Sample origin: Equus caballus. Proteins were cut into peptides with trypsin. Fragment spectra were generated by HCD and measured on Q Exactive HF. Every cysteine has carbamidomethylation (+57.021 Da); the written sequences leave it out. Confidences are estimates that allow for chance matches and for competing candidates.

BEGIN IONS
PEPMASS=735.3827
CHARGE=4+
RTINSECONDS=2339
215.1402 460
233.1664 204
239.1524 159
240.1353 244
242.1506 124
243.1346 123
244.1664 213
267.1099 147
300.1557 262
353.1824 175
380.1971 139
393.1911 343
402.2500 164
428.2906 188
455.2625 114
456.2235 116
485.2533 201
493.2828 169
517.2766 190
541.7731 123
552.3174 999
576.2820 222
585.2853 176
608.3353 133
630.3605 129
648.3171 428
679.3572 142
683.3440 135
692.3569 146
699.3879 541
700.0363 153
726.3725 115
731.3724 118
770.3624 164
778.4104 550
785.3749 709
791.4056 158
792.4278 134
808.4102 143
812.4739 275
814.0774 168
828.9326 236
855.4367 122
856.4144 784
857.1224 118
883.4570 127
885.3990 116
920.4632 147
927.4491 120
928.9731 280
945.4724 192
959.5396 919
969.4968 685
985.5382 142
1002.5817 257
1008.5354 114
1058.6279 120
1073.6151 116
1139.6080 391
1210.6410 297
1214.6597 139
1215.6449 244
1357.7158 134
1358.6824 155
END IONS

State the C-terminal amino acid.
That is arginine (R).

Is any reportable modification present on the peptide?
No modifications to list.

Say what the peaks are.
mz,ion
402.2500,y3 +NLR
517.2766,y4 +D
648.3171,y5 +M
785.3749,y6 +H
393.1911,y6^2
856.4144,y7 +A
969.4968,y8 +L
485.2533,y8^2
1139.6080,y10 +GI
1210.6410,y11 +A
1357.7158,y12 +F
679.3572,y12^2
778.4104,y14^2 +PT
828.9326,y15^2 +T
814.0774,y22^3
243.1346,b2 +EL
945.4724,b8
541.7731,b9^2 +H
585.2853,b10^2 +S
692.3569,b12^2 +LT
791.4056,b14^2 +PT
928.9731,b17^2 +FAG
353.1824,b3-H2O
927.4491,b8-H2O
576.2820,b10-H2O^2
683.3440,b12-H2O^2
920.4632,b17-NH3^2
215.1402,a2
242.1506,internal-LQ
300.1557,internal-TPT

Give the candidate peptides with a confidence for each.
- ELQKPDSFHSLTPTFAGILAHMDNLR 0.99

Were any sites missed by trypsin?
None were missed.

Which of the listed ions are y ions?
y3, y4, y5, y6, y7, y8, y10, y11, y12, y14, y15 and y22.

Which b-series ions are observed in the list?
b2, b8, b9, b10, b12, b14 and b17.